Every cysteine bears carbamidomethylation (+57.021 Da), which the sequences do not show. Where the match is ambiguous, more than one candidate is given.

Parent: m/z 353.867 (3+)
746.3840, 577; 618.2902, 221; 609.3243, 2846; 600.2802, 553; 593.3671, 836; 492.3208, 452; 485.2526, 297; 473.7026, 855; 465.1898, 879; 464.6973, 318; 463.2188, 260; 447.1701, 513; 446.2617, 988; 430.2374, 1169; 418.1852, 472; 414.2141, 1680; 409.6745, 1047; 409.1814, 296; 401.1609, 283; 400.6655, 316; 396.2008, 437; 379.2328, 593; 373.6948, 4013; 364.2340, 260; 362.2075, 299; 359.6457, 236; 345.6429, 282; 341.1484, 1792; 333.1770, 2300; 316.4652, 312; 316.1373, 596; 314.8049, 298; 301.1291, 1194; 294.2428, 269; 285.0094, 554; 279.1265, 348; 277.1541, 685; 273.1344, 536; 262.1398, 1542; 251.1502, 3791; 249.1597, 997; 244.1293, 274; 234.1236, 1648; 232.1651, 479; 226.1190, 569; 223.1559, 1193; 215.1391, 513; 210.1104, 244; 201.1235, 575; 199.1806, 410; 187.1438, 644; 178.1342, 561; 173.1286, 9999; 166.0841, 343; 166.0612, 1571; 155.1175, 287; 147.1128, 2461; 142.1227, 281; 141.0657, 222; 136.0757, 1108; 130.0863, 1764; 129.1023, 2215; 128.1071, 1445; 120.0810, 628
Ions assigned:
* 173.1286 = a2+
* 373.6948 = y6++
* 251.1502 = internal-LH
* 609.3243 = y5+
* 147.1128 = y1+
* 333.1770 = y3+
* 129.1023 = y1-H2O+
* 130.0863 = y1-NH3+
* 414.2141 = internal-LHY
* 262.1398 = y2+
* 301.1291 = internal-HY
* 223.1559 = internal-LH-CO
* 430.2374 = y7++
* 136.0757 = imm Y
* 249.1597 = internal-YI-CO
* 446.2617 = y4+
* 277.1541 = internal-YI
* 746.3840 = y6+
* 201.1235 = b2+
* 273.1344 = internal-HY-CO
* 485.2526 = internal-HYIA
* 244.1293 = y2-H2O+
* 463.2188 = internal-YIAD
* 364.2340 = internal-ILH
Possible peptides:
1. SILHYIADK - 0.99
Theoretical neutral mass: 1058.5760 Da; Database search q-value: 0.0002; Source protein: Glutathione S-transferase A4 (GSTA4, Q5E9G0); Taxon: Bos taurus; Residues the ladder does not order: S1-I2

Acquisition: The material is from Bos taurus. Experimental condition: material: lens cortex (laser capture microdissected). The protein sample was treated with trypsin for digestion. Recorded with HCD fragmentation (instrument: Q Exactive Plus).